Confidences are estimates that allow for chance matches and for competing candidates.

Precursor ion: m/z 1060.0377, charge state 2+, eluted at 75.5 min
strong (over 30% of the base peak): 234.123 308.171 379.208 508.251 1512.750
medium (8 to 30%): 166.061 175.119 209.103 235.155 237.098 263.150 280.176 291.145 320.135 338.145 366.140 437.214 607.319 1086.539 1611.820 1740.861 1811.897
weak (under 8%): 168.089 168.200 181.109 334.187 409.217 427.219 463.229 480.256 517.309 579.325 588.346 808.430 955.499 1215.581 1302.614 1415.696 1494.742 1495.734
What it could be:
  (+57.02)-IHAEVPLSEMFGYATQLR: 65%
  IH(+57.02)AEVPLSEMFGYATQLR: 5%
Ions assigned (top candidate):
y1	175.119
HA-CO internal	181.109
HA internal	209.103
a2	280.176
b2	308.171
HAE-H2O internal	320.135
HAE internal	338.145
b3	379.208
PLSE internal	427.219
HAEV internal	437.214
a4	480.256
b4	508.251
y4	517.309
a5	579.325
y5	588.346
b5	607.319
y7	808.430
y8	955.499
y9	1086.539
y10	1215.581
y11	1302.614
y12	1415.696
y13-H2O	1494.742
y13-NH3	1495.734
y13	1512.750
y14	1611.820
y15	1740.861
y16	1811.897

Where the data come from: Sample source (organism): Escherichia coli. Proteolysis: trypsin. Which instrument and fragmentation? Q Exactive and HCD.